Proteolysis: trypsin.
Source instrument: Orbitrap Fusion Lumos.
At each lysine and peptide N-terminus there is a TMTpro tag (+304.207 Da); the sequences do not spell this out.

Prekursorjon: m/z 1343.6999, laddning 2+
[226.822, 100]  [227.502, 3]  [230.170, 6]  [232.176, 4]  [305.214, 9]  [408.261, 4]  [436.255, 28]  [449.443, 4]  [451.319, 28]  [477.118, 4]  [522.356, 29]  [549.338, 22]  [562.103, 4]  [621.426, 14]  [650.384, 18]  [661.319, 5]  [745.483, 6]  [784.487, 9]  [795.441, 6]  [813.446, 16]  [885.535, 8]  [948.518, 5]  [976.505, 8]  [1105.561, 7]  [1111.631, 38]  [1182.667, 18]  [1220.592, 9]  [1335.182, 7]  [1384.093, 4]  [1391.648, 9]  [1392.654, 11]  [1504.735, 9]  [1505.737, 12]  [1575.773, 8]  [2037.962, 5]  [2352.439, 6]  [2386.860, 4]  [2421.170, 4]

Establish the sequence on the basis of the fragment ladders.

Precursor at m/z 1343.6999 and 2+, hence neutral mass 2685.385 Da.

y series | from C-terminus | start H2O + H+ (19.018):
y1 451.319: +432.301 = K(+304.21)
y2 522.356: +71.037 = A
y3 621.426: +99.070 = V
y4 784.487: +163.061 = Y
y5 885.535: +101.048 = T
y7 1111.631: +226.096 = tentatively E + P, order unknown
y8 1182.667: +71.036 = A
Going from the last y ion to the whole peptide (MH+): 1503.73 = an open gap

Start at 1.007 (a proton) and follow the b series from the N-terminus:
b1 436.255: +435.248 = M with the terminal +304.21
b2 549.338: +113.083 = L/I
b3 650.384: +101.046 = T
b4 813.446: +163.062 = Y
b5 976.505: +163.059 = Y
b6 1105.561: +129.056 = E
b7 1220.592: +115.031 = D
b9 1391.648: +171.056 = tentatively G + N, order unknown
b10 1504.735: +113.087 = L/I
b11 1575.773: +71.038 = A

Reading, N- to C-terminus: MLTYYED[gap 171.056]LA[gap 226.096]TYVAK (unresolved stretches are given as masses). L is written for L/I.

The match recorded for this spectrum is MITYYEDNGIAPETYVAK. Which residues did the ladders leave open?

- NG: calculated 171.064, observed 171.056
- PE: calculated 226.095, observed 226.096
Total: 2685.386 Da calculated, 2685.385 Da from the precursor.

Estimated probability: 0.99
Peak labels: 1111.631 y7 | 522.356 y2 | 436.255 b1 | 451.319 y1 | 549.338 b2 | 1182.667 y8 | 650.384 b3 | 813.446 b4 | 621.426 y3 | 1505.737 b10+i | 1392.654 b9+i | 1504.735 b10 | 1391.648 b9 | 1220.592 b7 | 305.214 whole tag | 784.487 y4 | 976.505 b5 | 885.535 y5 | 1575.773 b11 | 1105.561 b6 | 1335.182 precursor-NH3^2 | 795.441 b4-H2O | 948.518 a5 | 661.319 int PETYVA | 408.261 a1